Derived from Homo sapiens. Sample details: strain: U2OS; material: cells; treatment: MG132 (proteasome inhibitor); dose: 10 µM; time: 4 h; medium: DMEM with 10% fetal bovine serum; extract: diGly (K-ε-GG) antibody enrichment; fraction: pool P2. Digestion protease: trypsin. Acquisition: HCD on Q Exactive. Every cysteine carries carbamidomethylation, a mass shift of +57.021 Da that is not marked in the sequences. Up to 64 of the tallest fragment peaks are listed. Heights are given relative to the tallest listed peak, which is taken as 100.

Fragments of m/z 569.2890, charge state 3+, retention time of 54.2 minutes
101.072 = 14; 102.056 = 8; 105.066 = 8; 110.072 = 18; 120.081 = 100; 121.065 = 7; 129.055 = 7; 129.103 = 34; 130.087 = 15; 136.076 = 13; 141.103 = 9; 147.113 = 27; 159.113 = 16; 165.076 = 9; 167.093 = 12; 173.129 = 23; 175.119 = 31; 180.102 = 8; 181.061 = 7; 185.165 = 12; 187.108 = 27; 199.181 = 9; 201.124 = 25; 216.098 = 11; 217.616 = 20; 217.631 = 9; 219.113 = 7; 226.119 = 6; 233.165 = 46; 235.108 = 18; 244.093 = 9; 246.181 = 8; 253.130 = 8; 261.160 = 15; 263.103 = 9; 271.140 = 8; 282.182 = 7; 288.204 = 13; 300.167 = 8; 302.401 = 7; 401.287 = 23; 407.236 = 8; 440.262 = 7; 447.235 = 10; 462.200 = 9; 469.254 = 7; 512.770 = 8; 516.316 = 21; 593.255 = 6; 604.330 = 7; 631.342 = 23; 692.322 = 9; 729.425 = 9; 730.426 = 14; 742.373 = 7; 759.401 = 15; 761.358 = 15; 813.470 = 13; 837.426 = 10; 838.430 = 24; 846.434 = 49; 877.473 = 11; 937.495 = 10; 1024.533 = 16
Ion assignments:
- Q immonium, 101.072
- F immonium, 120.081
- y1+, 175.119
- y2+, 288.204
- b2+, 300.167
- y3+, 401.287
- b3+, 447.235
- internal-FAQD, 462.200
- y4+, 516.316
- y5+, 631.342
- y6-NH3+, 742.373
- y6+, 759.401
- b6+, 761.358
- y7+, 846.434
Top candidate: GK(gg)FAQDVSQDDLIR 0.99
Elemental formula: C72H116N22O26; Calculated mass: 1704.8431 Da; Bond coverage: 10 of 13; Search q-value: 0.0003; From protein: Vacuolar-sorting protein SNF8 (SNF8, Q96H20); Location: 133-146